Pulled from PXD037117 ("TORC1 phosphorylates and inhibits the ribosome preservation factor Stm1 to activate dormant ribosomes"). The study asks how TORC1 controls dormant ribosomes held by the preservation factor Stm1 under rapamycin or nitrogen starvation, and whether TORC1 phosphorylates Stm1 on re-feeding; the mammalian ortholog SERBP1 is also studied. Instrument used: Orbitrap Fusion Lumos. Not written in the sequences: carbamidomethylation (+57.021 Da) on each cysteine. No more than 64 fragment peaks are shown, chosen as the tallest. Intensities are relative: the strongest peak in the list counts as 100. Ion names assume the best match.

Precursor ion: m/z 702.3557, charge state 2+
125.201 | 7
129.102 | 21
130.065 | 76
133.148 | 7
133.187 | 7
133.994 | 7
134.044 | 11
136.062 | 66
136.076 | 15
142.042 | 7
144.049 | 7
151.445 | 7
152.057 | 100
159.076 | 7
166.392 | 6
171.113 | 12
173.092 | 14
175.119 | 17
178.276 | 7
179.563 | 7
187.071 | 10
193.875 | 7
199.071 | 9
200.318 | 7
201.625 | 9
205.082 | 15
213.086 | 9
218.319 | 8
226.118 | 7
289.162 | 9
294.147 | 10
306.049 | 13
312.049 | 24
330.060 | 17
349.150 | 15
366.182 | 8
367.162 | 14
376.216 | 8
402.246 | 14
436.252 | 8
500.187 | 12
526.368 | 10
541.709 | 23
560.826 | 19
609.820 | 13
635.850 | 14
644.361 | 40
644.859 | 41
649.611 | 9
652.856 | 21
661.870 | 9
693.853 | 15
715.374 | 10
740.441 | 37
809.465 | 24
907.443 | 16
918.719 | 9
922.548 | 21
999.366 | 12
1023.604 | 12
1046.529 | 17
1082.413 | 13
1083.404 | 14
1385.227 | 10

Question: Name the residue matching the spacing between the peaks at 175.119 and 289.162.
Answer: The spacing comes out at 114.043. That corresponds to asparagine (N), residue mass 114.043.

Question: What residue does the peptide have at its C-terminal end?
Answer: R, that is, arginine.

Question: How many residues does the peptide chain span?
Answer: Residue count: 12.

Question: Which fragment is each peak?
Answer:
  740.441 y6
  809.465 y7-98
  922.548 y8-98
  560.826 y10-98^2
  175.119 y1
  907.443 y7
  367.162 b4-17
  402.246 y3
  609.820 y10^2
  1023.604 y9-98
  289.162 y2

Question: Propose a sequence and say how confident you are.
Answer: QGPTLS(ph)PQLINR (secure)

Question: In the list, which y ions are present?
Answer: y1, y2, y3, y6, y7 and y10.

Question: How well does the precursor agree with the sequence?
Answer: The calculated m/z equals 702.3558; accordingly, the error equals -0.1 ppm.

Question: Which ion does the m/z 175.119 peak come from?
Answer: The peak at m/z 175.119 comes from y1, that is, the last residue (R), charge 1+.